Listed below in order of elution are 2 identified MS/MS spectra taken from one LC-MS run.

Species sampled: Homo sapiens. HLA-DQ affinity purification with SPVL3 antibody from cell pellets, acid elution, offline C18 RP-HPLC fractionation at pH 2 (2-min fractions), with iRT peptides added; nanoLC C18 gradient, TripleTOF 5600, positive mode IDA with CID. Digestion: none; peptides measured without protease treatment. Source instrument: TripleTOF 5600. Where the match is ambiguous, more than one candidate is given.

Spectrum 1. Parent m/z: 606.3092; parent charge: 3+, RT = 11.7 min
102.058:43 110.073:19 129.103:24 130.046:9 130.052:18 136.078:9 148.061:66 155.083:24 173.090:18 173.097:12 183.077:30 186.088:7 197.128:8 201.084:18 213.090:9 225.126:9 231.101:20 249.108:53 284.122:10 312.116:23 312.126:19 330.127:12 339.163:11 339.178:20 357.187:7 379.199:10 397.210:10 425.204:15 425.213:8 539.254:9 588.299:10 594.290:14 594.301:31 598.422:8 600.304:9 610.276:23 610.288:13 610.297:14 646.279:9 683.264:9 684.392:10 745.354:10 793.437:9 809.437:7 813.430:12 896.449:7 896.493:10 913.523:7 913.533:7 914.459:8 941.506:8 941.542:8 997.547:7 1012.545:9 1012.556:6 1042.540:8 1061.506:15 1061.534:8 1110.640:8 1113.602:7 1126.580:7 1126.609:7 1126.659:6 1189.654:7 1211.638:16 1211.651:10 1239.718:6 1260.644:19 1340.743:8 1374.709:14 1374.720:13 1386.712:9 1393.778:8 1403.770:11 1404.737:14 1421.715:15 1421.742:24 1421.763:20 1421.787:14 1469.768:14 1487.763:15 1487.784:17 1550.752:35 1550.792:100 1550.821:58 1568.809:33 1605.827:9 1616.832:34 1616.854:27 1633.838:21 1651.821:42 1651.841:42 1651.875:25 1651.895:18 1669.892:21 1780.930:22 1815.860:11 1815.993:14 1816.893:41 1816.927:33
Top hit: EAELNAKAQRLSQETE (probable)
Elemental formula: C74H125N23O30; Calculated mass: 1815.8963 Da; Protein match: Nucleobindin-1 (NUCB1, Q02818)
Explained peaks:
b14-H2O	1550.79
y1	148.06
y2	249.11
b15-H2O	1651.84
y14	1616.83
b14	1568.81
b2-H2O	183.08
b13-H2O	1421.74
b3-H2O	312.12
y2-H2O	231.10
y11	1260.64
b2	201.08
y1-H2O	130.05
a2	173.09
y13	1487.78
b4-H2O	425.20
y13-H2O	1469.77
y12	1374.71
b6-H2O	610.29
b3	330.13
b5-H2O	539.25
precursor-H2O+++	600.30
y9	1061.53

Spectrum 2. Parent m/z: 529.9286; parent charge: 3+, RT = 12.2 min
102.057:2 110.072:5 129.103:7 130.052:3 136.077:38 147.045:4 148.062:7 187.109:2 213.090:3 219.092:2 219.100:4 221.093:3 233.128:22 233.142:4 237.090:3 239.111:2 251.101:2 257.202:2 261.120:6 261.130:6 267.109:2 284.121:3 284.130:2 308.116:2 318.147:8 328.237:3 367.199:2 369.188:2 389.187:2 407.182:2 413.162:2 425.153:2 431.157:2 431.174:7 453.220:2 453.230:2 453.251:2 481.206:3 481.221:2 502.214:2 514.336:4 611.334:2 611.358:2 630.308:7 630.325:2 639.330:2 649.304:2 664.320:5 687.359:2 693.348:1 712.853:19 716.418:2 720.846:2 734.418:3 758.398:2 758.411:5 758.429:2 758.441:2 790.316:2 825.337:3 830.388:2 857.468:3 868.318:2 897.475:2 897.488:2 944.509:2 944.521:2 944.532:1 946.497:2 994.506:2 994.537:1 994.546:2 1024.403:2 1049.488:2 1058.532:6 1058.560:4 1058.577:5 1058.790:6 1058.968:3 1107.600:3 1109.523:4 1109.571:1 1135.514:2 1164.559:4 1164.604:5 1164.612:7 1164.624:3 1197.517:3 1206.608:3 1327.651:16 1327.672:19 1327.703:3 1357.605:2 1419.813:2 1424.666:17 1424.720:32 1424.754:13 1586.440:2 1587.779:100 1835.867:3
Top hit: YPYGYSVKKAPDAE (secure)
Elemental formula: C74H106N16O23; Calculated mass: 1586.7617 Da; Protein match: Carboxypeptidase A4 (CPA4, Q9UI42)
Explained peaks:
Y immonium	136.08
y13	1424.72
a2	233.13
y13++	712.85
y12	1327.65
PYG internal	318.15
y1	148.06
y4	431.17
y6	630.31
b2	261.12
y12++	664.32
y11	1164.60
y2	219.10
APD internal	284.12
y8	857.47
b4	481.21
y1-H2O	130.05
y7	758.40
y5	502.21
y9	944.51
y4-H2O	413.16
b7	830.39